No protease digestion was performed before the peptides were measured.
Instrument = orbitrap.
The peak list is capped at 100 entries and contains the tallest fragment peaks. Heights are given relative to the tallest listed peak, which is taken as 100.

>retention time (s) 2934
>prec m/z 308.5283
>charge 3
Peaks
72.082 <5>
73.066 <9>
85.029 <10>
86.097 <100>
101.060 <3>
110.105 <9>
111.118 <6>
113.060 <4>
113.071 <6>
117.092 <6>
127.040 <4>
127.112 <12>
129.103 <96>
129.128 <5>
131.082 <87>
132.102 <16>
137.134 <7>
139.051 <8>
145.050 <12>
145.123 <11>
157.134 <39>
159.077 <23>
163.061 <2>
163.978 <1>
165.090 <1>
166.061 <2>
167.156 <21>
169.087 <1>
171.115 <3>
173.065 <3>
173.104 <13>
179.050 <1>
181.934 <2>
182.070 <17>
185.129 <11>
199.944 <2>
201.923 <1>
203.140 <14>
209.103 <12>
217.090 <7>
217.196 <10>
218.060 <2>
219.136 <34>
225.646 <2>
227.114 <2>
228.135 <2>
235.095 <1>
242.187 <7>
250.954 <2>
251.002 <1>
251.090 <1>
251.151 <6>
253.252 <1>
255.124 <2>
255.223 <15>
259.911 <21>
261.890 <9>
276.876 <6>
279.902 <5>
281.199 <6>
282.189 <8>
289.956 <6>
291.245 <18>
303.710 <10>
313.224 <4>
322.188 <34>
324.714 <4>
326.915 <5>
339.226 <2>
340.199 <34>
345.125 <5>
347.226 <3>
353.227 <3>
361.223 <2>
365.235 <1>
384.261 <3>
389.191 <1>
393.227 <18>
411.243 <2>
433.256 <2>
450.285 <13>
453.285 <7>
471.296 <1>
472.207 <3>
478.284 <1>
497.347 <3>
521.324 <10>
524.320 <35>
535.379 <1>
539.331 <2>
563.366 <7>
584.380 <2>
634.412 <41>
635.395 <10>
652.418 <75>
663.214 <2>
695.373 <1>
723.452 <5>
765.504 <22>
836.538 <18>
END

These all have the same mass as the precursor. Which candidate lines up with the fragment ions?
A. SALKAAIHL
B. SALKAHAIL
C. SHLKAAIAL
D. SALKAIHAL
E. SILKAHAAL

Choose D, SALKAIHAL. Count the b and y ions that match: 8 for A, 9 for B, 4 for C, 12 for D and 5 for E.

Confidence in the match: very high, 99%
Matched peaks: 86.097 = immonium L/I, 131.082 = a2, 132.102 = y1, 159.077 = b2, 185.129 = y2-H2O, 203.140 = y2, 313.224 = ALK internal, 322.188 = y3-H2O, 340.199 = y3, 361.223 = b7²⁺, 384.261 = ALKA internal, 393.227 = AIHA internal, 450.285 = KAIH internal, 453.285 = y4, 471.296 = b5, 524.320 = y5, 584.380 = b6, 635.395 = y6-NH3, 652.418 = y6, 765.504 = y7, 836.538 = y8